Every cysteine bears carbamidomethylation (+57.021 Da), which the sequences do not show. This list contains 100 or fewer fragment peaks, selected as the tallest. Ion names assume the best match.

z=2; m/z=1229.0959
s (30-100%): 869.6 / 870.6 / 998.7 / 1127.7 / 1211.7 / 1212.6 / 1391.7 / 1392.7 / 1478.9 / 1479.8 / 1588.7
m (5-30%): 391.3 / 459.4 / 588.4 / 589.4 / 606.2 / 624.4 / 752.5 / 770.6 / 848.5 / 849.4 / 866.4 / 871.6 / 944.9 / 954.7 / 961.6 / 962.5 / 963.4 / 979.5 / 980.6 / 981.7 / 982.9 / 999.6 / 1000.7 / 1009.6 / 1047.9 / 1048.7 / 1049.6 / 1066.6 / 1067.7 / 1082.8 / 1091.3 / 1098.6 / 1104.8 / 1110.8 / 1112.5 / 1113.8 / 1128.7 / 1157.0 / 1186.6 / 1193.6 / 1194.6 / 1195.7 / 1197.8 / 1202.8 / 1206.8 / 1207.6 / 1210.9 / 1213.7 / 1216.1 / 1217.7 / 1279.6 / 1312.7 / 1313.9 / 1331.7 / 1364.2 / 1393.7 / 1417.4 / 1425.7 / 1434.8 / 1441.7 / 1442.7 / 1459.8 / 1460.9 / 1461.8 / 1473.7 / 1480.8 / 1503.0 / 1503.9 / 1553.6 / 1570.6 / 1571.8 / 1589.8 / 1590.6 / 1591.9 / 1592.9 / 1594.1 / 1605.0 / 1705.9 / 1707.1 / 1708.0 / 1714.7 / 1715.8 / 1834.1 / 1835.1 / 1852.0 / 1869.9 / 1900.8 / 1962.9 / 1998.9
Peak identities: y9 869.6, y14 1478.9, b10-H2O or y12-NH3 1211.7, y14 iso1 1479.8, y10 998.7, y13 1391.7, y11 1127.7, y13 iso1 1392.7, y9 iso1 870.6, b13 1588.7, b8-H2O 961.6, b8 979.5, b13 iso1 1589.8, y16 iso1 1707.1, b9 1066.6, y11 iso1 1128.7, y16 1705.9, y15 1591.9, y10 iso1 999.6, b12-NH3 1442.7, y14-H2O 1460.9, y15 iso1 1592.9, b12 1459.8, y20++ 1091.3, b11-H2O 1312.7, b5 624.4, b6 752.5, y6 588.4, b7 866.4, y5 459.4, b7-NH3 849.4, b12-H2O 1441.7, b7-H2O 848.5, b16 1869.9, b9 iso1 1067.7, y17 1834.1, y11-NH3 1110.8, b17 1998.9, b16-H2O 1852.0
Matches:
* EFFAEQNLSYTEEPLAEIAGAK | 99%
PTMs: none
Calculated monoisotopic mass: 2456.1747 Da
Cleavages seen: 11 of 21
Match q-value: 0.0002
Protein match: Thiopurine S-methyltransferase (Tpmt, O55060)
Residues: 93-114
Stretches of unproven order: E1-F2, F3-E5, Y10-T11, P14-A16, I18-K22

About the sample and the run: The sample derives from Mus musculus. Protein cleavage by trypsin. How were the spectra acquired? On LTQ Orbitrap, using CID. Fragments were measured at unit resolution, so match them within 0.5 m/z.